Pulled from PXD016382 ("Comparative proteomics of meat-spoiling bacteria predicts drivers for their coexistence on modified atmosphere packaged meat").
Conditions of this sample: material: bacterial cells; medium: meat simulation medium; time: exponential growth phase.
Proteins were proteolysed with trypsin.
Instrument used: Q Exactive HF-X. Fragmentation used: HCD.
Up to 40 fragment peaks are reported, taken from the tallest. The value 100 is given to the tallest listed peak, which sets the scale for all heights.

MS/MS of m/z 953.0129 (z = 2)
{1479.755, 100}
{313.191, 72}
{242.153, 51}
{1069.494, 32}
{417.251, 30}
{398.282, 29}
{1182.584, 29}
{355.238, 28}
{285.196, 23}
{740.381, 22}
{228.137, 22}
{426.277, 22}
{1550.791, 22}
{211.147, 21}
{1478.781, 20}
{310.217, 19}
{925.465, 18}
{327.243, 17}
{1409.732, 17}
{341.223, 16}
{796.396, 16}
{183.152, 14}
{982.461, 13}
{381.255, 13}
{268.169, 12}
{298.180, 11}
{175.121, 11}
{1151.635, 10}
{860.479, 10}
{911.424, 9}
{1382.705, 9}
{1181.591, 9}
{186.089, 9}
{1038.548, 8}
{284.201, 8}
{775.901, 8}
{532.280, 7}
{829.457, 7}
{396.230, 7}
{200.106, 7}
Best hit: AGIIAPSILSADYTN(+0.98)LER
Estimated probability: 0.99
Precursor mass error: +11.6 ppm
Explained intensity: 59%
Bonds covered: 12 of 17
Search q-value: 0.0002
Precursor neutral mass: 1904.011 Da
Residues whose order the peaks leave open: A1-I3, S7-I8, Y13-T14, L16-E17
Fragment annotation: 175.121 is y1, 242.153 is b3, 284.201 is GII internal, 298.180 is PSI internal, 327.243 is a4, 355.238 is b4, 398.282 is a5, 417.251 is y3, 426.277 is b5, 532.280 is y4, 740.381 is y13^2, 775.901 is y14^2, 796.396 is y6, 911.424 is y7, 982.461 is y8, 1069.494 is y9, 1182.584 is y10, 1382.705 is y12, 1479.755 is y13, 1550.791 is y14